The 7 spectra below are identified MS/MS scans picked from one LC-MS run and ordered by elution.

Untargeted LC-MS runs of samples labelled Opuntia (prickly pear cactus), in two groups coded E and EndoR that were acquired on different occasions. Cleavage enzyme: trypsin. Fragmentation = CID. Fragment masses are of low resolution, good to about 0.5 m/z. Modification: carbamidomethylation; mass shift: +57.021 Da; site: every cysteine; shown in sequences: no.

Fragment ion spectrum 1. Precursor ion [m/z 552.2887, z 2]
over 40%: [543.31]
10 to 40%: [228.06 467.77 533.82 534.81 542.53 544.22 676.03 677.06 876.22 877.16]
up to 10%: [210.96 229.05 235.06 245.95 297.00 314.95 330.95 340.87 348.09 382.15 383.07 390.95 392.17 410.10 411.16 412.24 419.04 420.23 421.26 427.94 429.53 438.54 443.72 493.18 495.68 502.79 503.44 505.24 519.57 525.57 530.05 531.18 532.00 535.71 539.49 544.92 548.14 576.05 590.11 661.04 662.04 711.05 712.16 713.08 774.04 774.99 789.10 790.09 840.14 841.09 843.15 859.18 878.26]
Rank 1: LNSIQEASGGK
Estimated confidence: 85%
Alternatives: LNSLQEASGGK, 15%
Matched peaks (top candidate): [(210.96, "b2-17"), (228.06, "b2"), (297.00, "b3-18"), (314.95, "b3"), (330.95, "y4-17"), (348.09, "y4"), (410.10, "b4-18"), (411.16, "b4-17"), (419.04, "y5"), (427.94, "b4"), (530.05, "y6-18"), (543.31, "prec-18^2"), (548.14, "y6"), (676.03, "y7"), (677.06, "y7+i"), (843.15, "b8"), (876.22, "y9")]

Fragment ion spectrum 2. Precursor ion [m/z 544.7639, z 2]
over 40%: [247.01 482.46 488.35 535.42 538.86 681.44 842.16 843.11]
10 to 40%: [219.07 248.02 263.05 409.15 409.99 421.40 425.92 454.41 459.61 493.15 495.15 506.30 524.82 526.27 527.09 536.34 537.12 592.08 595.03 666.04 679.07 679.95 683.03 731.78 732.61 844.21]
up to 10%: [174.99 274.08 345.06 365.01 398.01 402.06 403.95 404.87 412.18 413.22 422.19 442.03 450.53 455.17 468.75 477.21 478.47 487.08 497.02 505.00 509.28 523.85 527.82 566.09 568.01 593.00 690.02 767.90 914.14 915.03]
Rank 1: VFYSSCAVR
Estimated confidence: 99%
Alternatives: none found
Matched peaks: [(174.99, "y1"), (219.07, "a2"), (247.01, "b2"), (274.08, "y2"), (345.06, "y3"), (487.08, "y4-18"), (495.15, "y8^2"), (497.02, "b4"), (505.00, "y4"), (535.42, "prec-18^2"), (566.09, "b5-18"), (592.08, "y5"), (593.00, "y5+i"), (679.07, "y6"), (679.95, "y6+i"), (842.16, "y7"), (843.11, "y7+i"), (914.14, "b8"), (915.03, "b8+i")]

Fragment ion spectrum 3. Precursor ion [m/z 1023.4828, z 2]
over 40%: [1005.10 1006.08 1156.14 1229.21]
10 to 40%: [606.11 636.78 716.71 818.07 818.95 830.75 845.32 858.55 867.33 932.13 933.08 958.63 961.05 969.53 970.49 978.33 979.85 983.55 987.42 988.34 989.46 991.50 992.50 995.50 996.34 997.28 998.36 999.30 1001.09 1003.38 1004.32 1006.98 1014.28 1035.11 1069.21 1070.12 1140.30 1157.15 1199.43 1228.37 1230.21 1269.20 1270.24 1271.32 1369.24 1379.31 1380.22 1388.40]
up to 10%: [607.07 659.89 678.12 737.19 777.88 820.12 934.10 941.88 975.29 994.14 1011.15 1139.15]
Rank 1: ASGDYAIVISHNPDNDTTR
Estimated confidence: 99%
Alternatives: none found
Matched peaks: [(606.11, "y5"), (678.12, "b7"), (818.07, "y7"), (818.95, "y7+i"), (932.13, "y8"), (1014.28, "prec-18^2"), (1069.21, "y9"), (1070.12, "y9+i"), (1156.14, "y10"), (1157.15, "y10+i"), (1228.37, "b12"), (1269.20, "y11")]

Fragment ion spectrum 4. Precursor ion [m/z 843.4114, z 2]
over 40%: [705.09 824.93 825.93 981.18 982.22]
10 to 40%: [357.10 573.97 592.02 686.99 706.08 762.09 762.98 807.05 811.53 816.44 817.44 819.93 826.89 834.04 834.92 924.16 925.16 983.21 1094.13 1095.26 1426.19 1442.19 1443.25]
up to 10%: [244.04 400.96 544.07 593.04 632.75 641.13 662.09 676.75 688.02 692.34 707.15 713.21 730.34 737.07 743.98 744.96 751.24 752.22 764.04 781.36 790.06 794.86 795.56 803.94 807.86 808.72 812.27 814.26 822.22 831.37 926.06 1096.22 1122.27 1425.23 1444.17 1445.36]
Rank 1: SDM[Oxidation]ELLGPNNQNLPK
Estimated confidence: 90%
Alternatives: none found
Matched peaks: [(244.04, "y2"), (357.10, "y3"), (573.97, "b5-18"), (592.02, "b5"), (686.99, "b6-18"), (688.02, "b6-18+i"), (705.09, "b6"), (713.21, "y6"), (743.98, "b7-18"), (762.09, "b7"), (834.04, "prec-18^2"), (924.16, "y8"), (981.18, "y9"), (982.22, "y9+i"), (1094.13, "y10"), (1425.23, "b13-17"), (1442.19, "b13"), (1443.25, "b13+i")]

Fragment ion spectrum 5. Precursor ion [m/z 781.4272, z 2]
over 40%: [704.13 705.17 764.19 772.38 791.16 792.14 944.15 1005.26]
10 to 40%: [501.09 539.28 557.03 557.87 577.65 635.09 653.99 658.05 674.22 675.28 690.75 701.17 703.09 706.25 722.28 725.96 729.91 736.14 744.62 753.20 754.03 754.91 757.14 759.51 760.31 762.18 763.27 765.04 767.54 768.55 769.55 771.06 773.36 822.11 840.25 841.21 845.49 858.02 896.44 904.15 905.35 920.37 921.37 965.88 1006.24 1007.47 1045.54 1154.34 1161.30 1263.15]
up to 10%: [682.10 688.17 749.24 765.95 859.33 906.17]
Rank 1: ITADGVTISPPYSLK
Estimated confidence: 90%
Alternatives: none found
Matched peaks: [(557.03, "b6"), (658.05, "b7"), (674.22, "y13^2"), (704.13, "y6"), (705.17, "y6+i"), (753.20, "b8-18"), (771.06, "b8"), (772.38, "prec-18^2"), (791.16, "y7"), (792.14, "y7+i"), (840.25, "b9-18"), (904.15, "y8"), (1005.26, "y9"), (1006.24, "y9+i"), (1161.30, "y11")]

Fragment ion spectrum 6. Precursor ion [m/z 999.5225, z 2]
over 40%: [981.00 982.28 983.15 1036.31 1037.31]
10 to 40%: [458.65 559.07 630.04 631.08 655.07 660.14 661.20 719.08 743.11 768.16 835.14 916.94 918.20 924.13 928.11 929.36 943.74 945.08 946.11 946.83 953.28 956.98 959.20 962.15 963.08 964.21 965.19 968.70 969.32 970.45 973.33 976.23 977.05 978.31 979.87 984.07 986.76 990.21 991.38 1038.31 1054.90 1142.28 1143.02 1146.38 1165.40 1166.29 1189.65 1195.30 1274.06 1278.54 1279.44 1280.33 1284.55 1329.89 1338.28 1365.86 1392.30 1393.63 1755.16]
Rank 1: SNWAFLNEPPVIASEVPK
Estimated confidence: 90%
Alternatives: none found
Matched peaks: [(559.07, "y5"), (630.04, "y6"), (719.08, "b6"), (743.11, "y7"), (945.08, "b8-17"), (962.15, "b8"), (963.08, "b8+i"), (990.21, "prec-18^2"), (1036.31, "y10"), (1037.31, "y10+i"), (1165.40, "y11"), (1166.29, "y11+i"), (1392.30, "y13")]

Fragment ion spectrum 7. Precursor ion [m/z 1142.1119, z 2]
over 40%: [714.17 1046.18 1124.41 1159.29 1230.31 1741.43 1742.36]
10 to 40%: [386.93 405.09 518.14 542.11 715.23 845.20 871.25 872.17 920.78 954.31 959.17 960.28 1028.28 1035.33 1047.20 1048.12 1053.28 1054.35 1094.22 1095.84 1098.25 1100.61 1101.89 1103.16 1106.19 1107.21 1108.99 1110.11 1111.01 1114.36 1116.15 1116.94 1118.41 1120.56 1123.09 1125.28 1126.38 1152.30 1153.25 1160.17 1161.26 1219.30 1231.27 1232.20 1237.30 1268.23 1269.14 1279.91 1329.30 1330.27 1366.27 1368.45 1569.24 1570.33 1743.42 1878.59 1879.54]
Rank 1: ITLDVPSDLVALSNMPVIEEK
Estimated confidence: 99%
Alternatives: none found
Matched peaks: [(386.93, "y3-18"), (405.09, "y3"), (518.14, "y4"), (542.11, "b5"), (714.17, "y6"), (715.23, "y6+i"), (845.20, "y7"), (871.25, "y16^2"), (920.78, "y17^2"), (954.31, "b9"), (959.17, "y8"), (960.28, "y8+i"), (1028.28, "y9-18"), (1035.33, "b10-18"), (1046.18, "y9"), (1047.20, "y9+i"), (1053.28, "b10"), (1054.35, "b10+i"), (1106.19, "b11-18"), (1107.21, "b11-18+i"), (1124.41, "b11"), (1125.28, "b11+i"), (1159.29, "y10"), (1160.17, "y10+i"), (1219.30, "b12-18"), (1230.31, "y11"), (1231.27, "y11+i"), (1237.30, "b12"), (1329.30, "y12"), (1741.43, "y16"), (1742.36, "y16+i"), (1878.59, "b18"), (1879.54, "b18+i")]